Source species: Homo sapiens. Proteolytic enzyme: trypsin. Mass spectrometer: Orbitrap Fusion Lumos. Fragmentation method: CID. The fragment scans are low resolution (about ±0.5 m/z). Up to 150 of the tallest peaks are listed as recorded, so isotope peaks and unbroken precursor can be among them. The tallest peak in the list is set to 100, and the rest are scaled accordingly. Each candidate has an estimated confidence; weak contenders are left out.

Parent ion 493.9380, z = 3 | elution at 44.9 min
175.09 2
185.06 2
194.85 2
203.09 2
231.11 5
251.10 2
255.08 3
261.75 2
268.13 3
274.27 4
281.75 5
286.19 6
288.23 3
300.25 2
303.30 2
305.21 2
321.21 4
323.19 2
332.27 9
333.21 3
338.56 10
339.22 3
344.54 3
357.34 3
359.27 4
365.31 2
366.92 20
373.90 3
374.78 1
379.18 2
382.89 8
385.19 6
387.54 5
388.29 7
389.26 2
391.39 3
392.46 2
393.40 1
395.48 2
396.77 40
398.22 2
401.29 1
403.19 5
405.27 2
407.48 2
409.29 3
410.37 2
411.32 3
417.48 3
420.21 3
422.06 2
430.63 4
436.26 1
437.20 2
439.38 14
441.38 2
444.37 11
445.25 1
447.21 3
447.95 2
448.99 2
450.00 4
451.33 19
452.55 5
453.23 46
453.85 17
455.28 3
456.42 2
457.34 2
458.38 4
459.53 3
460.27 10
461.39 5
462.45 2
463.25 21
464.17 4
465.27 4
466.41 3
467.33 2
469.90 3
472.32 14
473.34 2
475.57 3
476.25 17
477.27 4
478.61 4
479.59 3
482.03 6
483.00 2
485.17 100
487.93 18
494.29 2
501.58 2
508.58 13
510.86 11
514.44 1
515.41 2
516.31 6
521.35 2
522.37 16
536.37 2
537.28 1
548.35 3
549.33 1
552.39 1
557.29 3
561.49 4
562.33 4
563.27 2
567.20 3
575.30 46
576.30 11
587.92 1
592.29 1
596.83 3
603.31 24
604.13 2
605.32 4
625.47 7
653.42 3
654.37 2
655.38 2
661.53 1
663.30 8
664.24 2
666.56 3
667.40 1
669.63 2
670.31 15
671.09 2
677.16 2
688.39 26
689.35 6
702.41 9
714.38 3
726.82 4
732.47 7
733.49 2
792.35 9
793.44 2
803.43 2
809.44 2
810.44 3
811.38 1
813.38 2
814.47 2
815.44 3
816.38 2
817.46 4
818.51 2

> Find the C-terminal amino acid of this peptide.
Arginine, R.

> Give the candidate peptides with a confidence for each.
DDK[TMTpro]ELDTAIR, high

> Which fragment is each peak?
231.11 → b2+
332.27 → b3++
359.27 → y3+
396.77 → b4++
444.37 → b5-H2O++
453.23 → b5++
460.27 → y4+
487.93 → parent-H2O+++
510.86 → b6++
575.30 → y5+
576.30 → y5+ M+1
663.30 → b3+
664.24 → b3+ M+1
688.39 → y6+
689.35 → y6+ M+1
792.35 → b4+
793.44 → b4+ M+1
817.46 → y7+
818.51 → y7+ M+1

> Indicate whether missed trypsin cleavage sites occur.
Number missed: 1, directly after K3.

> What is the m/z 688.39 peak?
m/z 688.39 is due to y6+, that is, the last 6 residues (LDTAIR), charge 1+.